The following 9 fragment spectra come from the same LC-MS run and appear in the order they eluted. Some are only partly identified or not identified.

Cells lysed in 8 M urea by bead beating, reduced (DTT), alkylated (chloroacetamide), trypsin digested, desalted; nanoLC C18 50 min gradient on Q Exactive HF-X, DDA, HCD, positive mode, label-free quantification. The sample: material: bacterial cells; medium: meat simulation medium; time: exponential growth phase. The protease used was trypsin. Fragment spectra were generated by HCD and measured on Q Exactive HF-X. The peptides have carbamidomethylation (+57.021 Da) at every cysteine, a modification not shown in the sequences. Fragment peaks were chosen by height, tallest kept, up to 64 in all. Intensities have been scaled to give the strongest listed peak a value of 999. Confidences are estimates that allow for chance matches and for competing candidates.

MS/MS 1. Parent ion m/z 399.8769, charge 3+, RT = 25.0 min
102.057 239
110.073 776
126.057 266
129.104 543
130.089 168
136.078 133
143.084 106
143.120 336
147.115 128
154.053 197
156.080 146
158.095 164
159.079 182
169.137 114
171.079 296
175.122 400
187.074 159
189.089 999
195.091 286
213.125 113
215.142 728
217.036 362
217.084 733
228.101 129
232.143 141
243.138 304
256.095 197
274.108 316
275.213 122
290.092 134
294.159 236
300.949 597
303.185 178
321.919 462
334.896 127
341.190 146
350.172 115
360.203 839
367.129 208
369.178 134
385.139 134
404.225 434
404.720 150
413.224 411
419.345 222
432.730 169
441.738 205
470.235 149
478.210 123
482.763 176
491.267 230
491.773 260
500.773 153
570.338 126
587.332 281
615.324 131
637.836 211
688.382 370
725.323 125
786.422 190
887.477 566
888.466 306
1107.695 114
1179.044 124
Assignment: SEVGHTNIGAGR, confident
Assigned peaks:
102.057 239 imm. E
110.073 776 imm. H
126.057 266 ?
129.104 543 ?
130.089 168 ?
136.078 133 ?
143.084 106 ?
143.120 336 ?
147.115 128 ?
154.053 197 ?
156.080 146 ?
158.095 164 y1-NH3
159.079 182 ?
169.137 114 ?
171.079 296 ?
175.122 400 y1
187.074 159 ?
189.089 999 a2
195.091 286 ?
213.125 113 ?
215.142 728 ?
217.036 362 ?
217.084 733 b2
228.101 129 ?
232.143 141 y2
243.138 304 ?
256.095 197 ?
274.108 316 ?
275.213 122 ?
290.092 134 ?
294.159 236 internal VGH
300.949 597 ?
303.185 178 y3
321.919 462 ?
334.896 127 ?
341.190 146 ?
350.172 115 ?
360.203 839 y4
367.129 208 ?
369.178 134 ?
385.139 134 ?
404.225 434 ?
404.720 150 ?
413.224 411 y8^2
419.345 222 ?
432.730 169 y9-H2O^2
441.738 205 y9^2
470.235 149 ?
478.210 123 ?
482.763 176 ?
491.267 230 y10^2
491.773 260 y10^2 M+1
500.773 153 ?
570.338 126 ?
587.332 281 y6
615.324 131 ?
637.836 211 ?
688.382 370 y7
725.323 125 b7
786.422 190 ?
887.477 566 ?
888.466 306 ?
1107.695 114 ?
1179.044 124 ?

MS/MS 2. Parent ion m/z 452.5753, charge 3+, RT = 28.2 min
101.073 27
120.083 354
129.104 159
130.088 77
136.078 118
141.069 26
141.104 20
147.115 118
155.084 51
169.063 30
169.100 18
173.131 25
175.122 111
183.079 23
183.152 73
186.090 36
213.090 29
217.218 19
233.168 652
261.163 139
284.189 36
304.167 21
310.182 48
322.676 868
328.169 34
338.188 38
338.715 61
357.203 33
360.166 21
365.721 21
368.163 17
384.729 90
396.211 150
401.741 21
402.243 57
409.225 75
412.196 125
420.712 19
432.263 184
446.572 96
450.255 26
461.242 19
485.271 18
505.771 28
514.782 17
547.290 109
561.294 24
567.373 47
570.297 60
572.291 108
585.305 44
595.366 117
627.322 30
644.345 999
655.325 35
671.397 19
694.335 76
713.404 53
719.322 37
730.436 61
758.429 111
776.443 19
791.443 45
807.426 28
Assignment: QAQESVKD(-18.01)EAIR, doubtful; alternatively QAQESVKDE(-18.01)AIR, doubtful
Assigned peaks under the best match:
101.073 27 a1
120.083 354 ?
129.104 159 ?
130.088 77 ?
136.078 118 ?
141.069 26 ?
141.104 20 ?
147.115 118 ?
155.084 51 ?
169.063 30 ?
169.100 18 ?
173.131 25 ?
175.122 111 y1
183.079 23 b2-NH3
183.152 73 ?
186.090 36 ?
213.090 29 ?
217.218 19 ?
233.168 652 ?
261.163 139 ?
284.189 36 ?
304.167 21 ?
310.182 48 ?
322.676 868 ?
328.169 34 b3
338.188 38 ?
338.715 61 ?
357.203 33 y6^2
360.166 21 ?
365.721 21 ?
368.163 17 ?
384.729 90 ?
396.211 150 ?
401.741 21 ?
402.243 57 ?
409.225 75 ?
412.196 125 ?
420.712 19 ?
432.263 184 ?
446.572 96 prec-H2O^3
450.255 26 y8^2
461.242 19 ?
485.271 18 ?
505.771 28 y9-H2O^2
514.782 17 y9^2
547.290 109 ?
561.294 24 ?
567.373 47 ?
570.297 60 y10-NH3^2
572.291 108 ?
585.305 44 y5
595.366 117 ?
627.322 30 ?
644.345 999 ?
655.325 35 ?
671.397 19 ?
694.335 76 ?
713.404 53 y6
719.322 37 ?
730.436 61 ?
758.429 111 ?
776.443 19 ?
791.443 45 ?
807.426 28 ?

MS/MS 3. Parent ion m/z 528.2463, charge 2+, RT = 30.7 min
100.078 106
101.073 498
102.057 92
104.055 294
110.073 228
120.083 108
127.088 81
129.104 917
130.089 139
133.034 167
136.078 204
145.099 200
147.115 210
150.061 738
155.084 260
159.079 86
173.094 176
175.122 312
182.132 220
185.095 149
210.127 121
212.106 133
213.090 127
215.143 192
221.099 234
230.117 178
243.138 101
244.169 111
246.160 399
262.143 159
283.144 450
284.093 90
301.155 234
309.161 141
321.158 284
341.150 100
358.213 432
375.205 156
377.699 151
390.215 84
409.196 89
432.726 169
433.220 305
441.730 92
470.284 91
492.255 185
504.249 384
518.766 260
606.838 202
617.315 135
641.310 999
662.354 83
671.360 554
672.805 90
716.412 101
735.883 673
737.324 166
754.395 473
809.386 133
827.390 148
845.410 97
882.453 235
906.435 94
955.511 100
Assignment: KVNQM(+15.99)MSAM, tentative
Assigned peaks:
100.078 106 ?
101.073 498 imm. Q
102.057 92 ?
104.055 294 imm. M
110.073 228 ?
120.083 108 ?
127.088 81 ?
129.104 917 ?
130.089 139 ?
133.034 167 ?
136.078 204 ?
145.099 200 ?
147.115 210 ?
150.061 738 y1
155.084 260 ?
159.079 86 ?
173.094 176 ?
175.122 312 ?
182.132 220 ?
185.095 149 ?
210.127 121 ?
212.106 133 ?
213.090 127 ?
215.143 192 ?
221.099 234 y2
230.117 178 ?
243.138 101 ?
244.169 111 ?
246.160 399 ?
262.143 159 ?
283.144 450 ?
284.093 90 ?
301.155 234 ?
309.161 141 b5^2
321.158 284 ?
341.150 100 ?
358.213 432 ?
375.205 156 ?
377.699 151 ?
390.215 84 ?
409.196 89 b7-H2O^2
432.726 169 ?
433.220 305 ?
441.730 92 ?
470.284 91 b4
492.255 185 ?
504.249 384 ?
518.766 260 ?
606.838 202 ?
617.315 135 b5
641.310 999 ?
662.354 83 ?
671.360 554 ?
672.805 90 ?
716.412 101 ?
735.883 673 ?
737.324 166 ?
754.395 473 ?
809.386 133 ?
827.390 148 ?
845.410 97 ?
882.453 235 ?
906.435 94 b8
955.511 100 ?

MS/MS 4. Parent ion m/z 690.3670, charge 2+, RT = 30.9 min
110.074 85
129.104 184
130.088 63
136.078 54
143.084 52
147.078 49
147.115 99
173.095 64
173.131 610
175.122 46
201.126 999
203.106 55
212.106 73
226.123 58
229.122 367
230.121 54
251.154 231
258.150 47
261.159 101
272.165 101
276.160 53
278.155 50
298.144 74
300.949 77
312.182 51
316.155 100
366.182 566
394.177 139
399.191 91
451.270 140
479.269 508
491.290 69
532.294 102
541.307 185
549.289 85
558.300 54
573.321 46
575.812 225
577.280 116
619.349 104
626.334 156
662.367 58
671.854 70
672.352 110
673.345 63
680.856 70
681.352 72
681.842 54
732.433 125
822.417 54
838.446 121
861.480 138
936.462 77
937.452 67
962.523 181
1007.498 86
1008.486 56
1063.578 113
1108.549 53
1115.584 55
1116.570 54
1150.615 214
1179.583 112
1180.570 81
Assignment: DLSTTEIQSKEK with an M+1 precursor, confident
Assigned peaks:
110.074 85 ?
129.104 184 y1-H2O
130.088 63 y1-NH3
136.078 54 ?
143.084 52 ?
147.078 49 ?
147.115 99 y1
173.095 64 ?
173.131 610 ?
175.122 46 ?
201.126 999 a2
203.106 55 ?
212.106 73 ?
226.123 58 ?
229.122 367 b2
230.121 54 ?
251.154 231 ?
258.150 47 y2-H2O
261.159 101 ?
272.165 101 ?
276.160 53 y2
278.155 50 ?
298.144 74 b3-H2O
300.949 77 ?
312.182 51 ?
316.155 100 b3
366.182 566 ?
394.177 139 ?
399.191 91 b4-H2O
451.270 140 ?
479.269 508 ?
491.290 69 y4
532.294 102 y9^2
541.307 185 ?
549.289 85 ?
558.300 54 ?
573.321 46 ?
575.812 225 y10^2
577.280 116 ?
619.349 104 y5
626.334 156 ?
662.367 58 ?
671.854 70 ?
672.352 110 ?
673.345 63 ?
680.856 70 prec-H2O^2
681.352 72 prec-NH3^2
681.842 54 ?
732.433 125 y6
822.417 54 ?
838.446 121 ?
861.480 138 y7
936.462 77 ?
937.452 67 ?
962.523 181 y8
1007.498 86 ?
1008.486 56 ?
1063.578 113 y9
1108.549 53 ?
1115.584 55 ?
1116.570 54 ?
1150.615 214 y10
1179.583 112 ?
1180.570 81 ?

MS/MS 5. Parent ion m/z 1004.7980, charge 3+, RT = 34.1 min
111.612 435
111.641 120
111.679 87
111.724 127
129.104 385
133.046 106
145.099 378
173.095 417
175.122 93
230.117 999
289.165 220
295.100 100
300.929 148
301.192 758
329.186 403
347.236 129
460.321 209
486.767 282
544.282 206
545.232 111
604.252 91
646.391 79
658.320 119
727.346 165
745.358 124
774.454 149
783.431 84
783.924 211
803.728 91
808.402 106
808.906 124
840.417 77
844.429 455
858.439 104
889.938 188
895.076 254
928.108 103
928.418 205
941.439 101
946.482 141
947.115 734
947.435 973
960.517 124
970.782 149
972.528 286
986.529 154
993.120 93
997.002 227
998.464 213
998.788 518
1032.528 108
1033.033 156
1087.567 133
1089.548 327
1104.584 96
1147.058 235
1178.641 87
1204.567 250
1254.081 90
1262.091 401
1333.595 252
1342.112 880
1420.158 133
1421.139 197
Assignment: TAGVCDDDNATLYQREDDKPETVENR with an M+1 precursor, fairly confident
Assigned peaks:
111.612 435 ?
111.641 120 ?
111.679 87 ?
111.724 127 ?
129.104 385 ?
133.046 106 imm. C(cam)
145.099 378 a2
173.095 417 b2
175.122 93 y1
230.117 999 b3
289.165 220 y2
295.100 100 ?
300.929 148 ?
301.192 758 a4
329.186 403 b4
347.236 129 ?
460.321 209 ?
486.767 282 y8^2
544.282 206 y9^2
545.232 111 ?
604.252 91 b6
646.391 79 ?
658.320 119 ?
727.346 165 ?
745.358 124 ?
774.454 149 ?
783.431 84 ?
783.924 211 ?
803.728 91 ?
808.402 106 y13^2
808.906 124 y13^2 M+1
840.417 77 ?
844.429 455 y7
858.439 104 ?
889.938 188 y14^2
895.076 254 ?
928.108 103 ?
928.418 205 ?
941.439 101 ?
946.482 141 y15^2
947.115 734 ?
947.435 973 ?
960.517 124 ?
970.782 149 y25^3
972.528 286 y8
986.529 154 ?
993.120 93 ?
997.002 227 y16^2
998.464 213 prec-H2O^3
998.788 518 prec-NH3^3
1032.528 108 y17^2
1033.033 156 y17^2 M+1
1087.567 133 ?
1089.548 327 y18^2
1104.584 96 ?
1147.058 235 y19^2
1178.641 87 ?
1204.567 250 y20^2
1254.081 90 ?
1262.091 401 y21^2
1333.595 252 y22-NH3^2
1342.112 880 y22^2
1420.158 133 y24^2
1421.139 197 ?

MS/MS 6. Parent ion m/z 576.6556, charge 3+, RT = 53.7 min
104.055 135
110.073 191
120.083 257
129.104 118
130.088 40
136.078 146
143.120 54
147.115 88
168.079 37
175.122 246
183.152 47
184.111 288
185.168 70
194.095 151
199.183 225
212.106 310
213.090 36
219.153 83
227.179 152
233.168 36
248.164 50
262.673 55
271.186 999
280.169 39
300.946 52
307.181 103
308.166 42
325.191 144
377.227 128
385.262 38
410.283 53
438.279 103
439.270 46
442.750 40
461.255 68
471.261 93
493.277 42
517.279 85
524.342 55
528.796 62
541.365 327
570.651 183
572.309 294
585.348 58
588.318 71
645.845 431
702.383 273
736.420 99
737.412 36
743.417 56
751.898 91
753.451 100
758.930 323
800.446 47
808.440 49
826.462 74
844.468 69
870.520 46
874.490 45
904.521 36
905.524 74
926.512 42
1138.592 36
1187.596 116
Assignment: QT(-18.01)LLFSATMPDPIRR, fairly confident
Assigned peaks:
104.055 135 imm. M
110.073 191 ?
120.083 257 imm. F
129.104 118 ?
130.088 40 ?
136.078 146 ?
143.120 54 ?
147.115 88 ?
168.079 37 ?
175.122 246 y1
183.152 47 ?
184.111 288 a2
185.168 70 ?
194.095 151 b2-H2O
199.183 225 internal LL-CO
212.106 310 b2
213.090 36 internal PD
219.153 83 ?
227.179 152 internal LL
233.168 36 ?
248.164 50 ?
262.673 55 y4-NH3^2
271.186 999 y4^2
280.169 39 ?
300.946 52 ?
307.181 103 b3-H2O
308.166 42 b3-NH3
325.191 144 b3
377.227 128 y6^2
385.262 38 ?
410.283 53 a4
438.279 103 b4
439.270 46 ?
442.750 40 y7^2
461.255 68 ?
471.261 93 ?
493.277 42 y8^2
517.279 85 ?
524.342 55 y4-NH3
528.796 62 y9^2
541.365 327 y4
570.651 183 prec-H2O^3
572.309 294 y10^2
585.348 58 b5
588.318 71 ?
645.845 431 y11^2
702.383 273 y12^2
736.420 99 y6-NH3
737.412 36 ?
743.417 56 b7
751.898 91 ?
753.451 100 y6
758.930 323 y13^2
800.446 47 y14^2
808.440 49 ?
826.462 74 b8-H2O
844.468 69 b8
870.520 46 ?
874.490 45 ?
904.521 36 ?
905.524 74 ?
926.512 42 ?
1138.592 36 ?
1187.596 116 b11

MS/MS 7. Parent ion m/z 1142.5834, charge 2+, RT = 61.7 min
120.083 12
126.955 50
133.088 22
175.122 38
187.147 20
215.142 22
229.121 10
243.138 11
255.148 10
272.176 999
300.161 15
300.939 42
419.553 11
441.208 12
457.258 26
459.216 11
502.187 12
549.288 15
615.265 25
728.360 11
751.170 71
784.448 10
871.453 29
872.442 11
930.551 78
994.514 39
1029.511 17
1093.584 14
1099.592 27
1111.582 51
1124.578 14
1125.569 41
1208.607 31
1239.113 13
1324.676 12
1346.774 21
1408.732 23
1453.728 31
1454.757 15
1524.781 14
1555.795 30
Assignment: IADEDAIFSIDVGTSTVWSTR with an M+1 precursor, fairly confident
Assigned peaks:
120.083 12 imm. F
126.955 50 ?
133.088 22 ?
175.122 38 y1
187.147 20 ?
215.142 22 ?
229.121 10 ?
243.138 11 ?
255.148 10 ?
272.176 999 ?
300.161 15 b3
300.939 42 ?
419.553 11 ?
441.208 12 ?
457.258 26 ?
459.216 11 ?
502.187 12 ?
549.288 15 y4
615.265 25 ?
728.360 11 b7
751.170 71 ?
784.448 10 ?
871.453 29 ?
872.442 11 ?
930.551 78 ?
994.514 39 y9
1029.511 17 ?
1093.584 14 y10
1099.592 27 ?
1111.582 51 ?
1124.578 14 ?
1125.569 41 ?
1208.607 31 y11
1239.113 13 ?
1324.676 12 ?
1346.774 21 ?
1408.732 23 y13
1453.728 31 ?
1454.757 15 ?
1524.781 14 ?
1555.795 30 y14

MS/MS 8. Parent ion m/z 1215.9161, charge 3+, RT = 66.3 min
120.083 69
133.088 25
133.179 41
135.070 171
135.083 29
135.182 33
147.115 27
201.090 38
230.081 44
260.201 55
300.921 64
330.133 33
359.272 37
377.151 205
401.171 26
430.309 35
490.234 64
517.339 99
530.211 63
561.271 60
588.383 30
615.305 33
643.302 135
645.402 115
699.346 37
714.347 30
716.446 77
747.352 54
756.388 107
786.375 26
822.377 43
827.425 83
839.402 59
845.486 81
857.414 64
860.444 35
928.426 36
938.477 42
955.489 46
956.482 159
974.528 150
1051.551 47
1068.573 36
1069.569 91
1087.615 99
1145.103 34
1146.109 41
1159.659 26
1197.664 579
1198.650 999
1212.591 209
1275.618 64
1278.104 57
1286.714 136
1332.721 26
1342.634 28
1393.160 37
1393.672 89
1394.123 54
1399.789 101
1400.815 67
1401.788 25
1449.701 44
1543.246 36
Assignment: NDFIAWLTEMPGVTVYSSTEGAPHICCFSVQK with an M+1 precursor, fairly confident
Assigned peaks:
120.083 69 imm. F
133.088 25 ?
133.179 41 ?
135.070 171 ?
135.083 29 ?
135.182 33 ?
147.115 27 y1
201.090 38 ?
230.081 44 b2
260.201 55 ?
300.921 64 ?
330.133 33 ?
359.272 37 ?
377.151 205 b3
401.171 26 ?
430.309 35 ?
490.234 64 b4
517.339 99 ?
530.211 63 ?
561.271 60 b5
588.383 30 ?
615.305 33 ?
643.302 135 ?
645.402 115 ?
699.346 37 ?
714.347 30 ?
716.446 77 ?
747.352 54 b6
756.388 107 ?
786.375 26 ?
822.377 43 ?
827.425 83 ?
839.402 59 ?
845.486 81 ?
857.414 64 ?
860.444 35 b7
928.426 36 y7
938.477 42 ?
955.489 46 ?
956.482 159 ?
974.528 150 ?
1051.551 47 ?
1068.573 36 ?
1069.569 91 ?
1087.615 99 ?
1145.103 34 ?
1146.109 41 ?
1159.659 26 ?
1197.664 579 ?
1198.650 999 ?
1212.591 209 y22^2
1275.618 64 y10
1278.104 57 y23^2
1286.714 136 ?
1332.721 26 ?
1342.634 28 y24^2
1393.160 37 y25^2
1393.672 89 y25^2 M+1
1394.123 54 ?
1399.789 101 ?
1400.815 67 ?
1401.788 25 ?
1449.701 44 y26^2
1543.246 36 ?

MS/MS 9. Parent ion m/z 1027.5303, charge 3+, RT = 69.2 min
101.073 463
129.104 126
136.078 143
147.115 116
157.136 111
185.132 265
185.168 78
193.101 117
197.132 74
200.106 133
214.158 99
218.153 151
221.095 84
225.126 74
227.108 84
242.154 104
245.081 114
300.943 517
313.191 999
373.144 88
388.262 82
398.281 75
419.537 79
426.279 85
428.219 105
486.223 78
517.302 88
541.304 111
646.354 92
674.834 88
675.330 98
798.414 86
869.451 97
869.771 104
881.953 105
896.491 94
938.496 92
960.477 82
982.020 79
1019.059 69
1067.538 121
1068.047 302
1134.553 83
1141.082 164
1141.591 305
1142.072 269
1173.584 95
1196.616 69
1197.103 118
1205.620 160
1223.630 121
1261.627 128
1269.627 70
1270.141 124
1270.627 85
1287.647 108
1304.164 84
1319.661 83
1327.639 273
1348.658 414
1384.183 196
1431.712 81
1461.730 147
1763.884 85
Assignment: LAQIDEQFGN(+0.98)SLSTLISDSYHIEEAVAK with an M+1 precursor, fairly confident
Assigned peaks:
101.073 463 imm. Q
129.104 126 y1-H2O
136.078 143 imm. Y
147.115 116 y1
157.136 111 a2
185.132 265 b2
185.168 78 ?
193.101 117 ?
197.132 74 ?
200.106 133 internal AQ
214.158 99 internal QI-CO
218.153 151 y2
221.095 84 ?
225.126 74 ?
227.108 84 ?
242.154 104 internal QI
245.081 114 internal DE
300.943 517 ?
313.191 999 b3
373.144 88 internal DEQ
388.262 82 y4
398.281 75 a4
419.537 79 ?
426.279 85 b4
428.219 105 internal AQID
486.223 78 ?
517.302 88 y5
541.304 111 b5
646.354 92 y6
674.834 88 y12^2
675.330 98 y12^2 M+1
798.414 86 b7
869.451 97 ?
869.771 104 ?
881.953 105 y16^2
896.491 94 y8
938.496 92 y17^2
960.477 82 ?
982.020 79 y18^2
1019.059 69 ?
1067.538 121 ?
1068.047 302 y20^2
1134.553 83 ?
1141.082 164 ?
1141.591 305 y21^2
1142.072 269 ?
1173.584 95 ?
1196.616 69 y22-H2O^2
1197.103 118 y22-NH3^2
1205.620 160 y22^2
1223.630 121 ?
1261.627 128 y11
1269.627 70 ?
1270.141 124 y23^2
1270.627 85 ?
1287.647 108 ?
1304.164 84 ?
1319.661 83 ?
1327.639 273 y24^2
1348.658 414 y12
1384.183 196 y25^2
1431.712 81 b26^2
1461.730 147 y13
1763.884 85 ?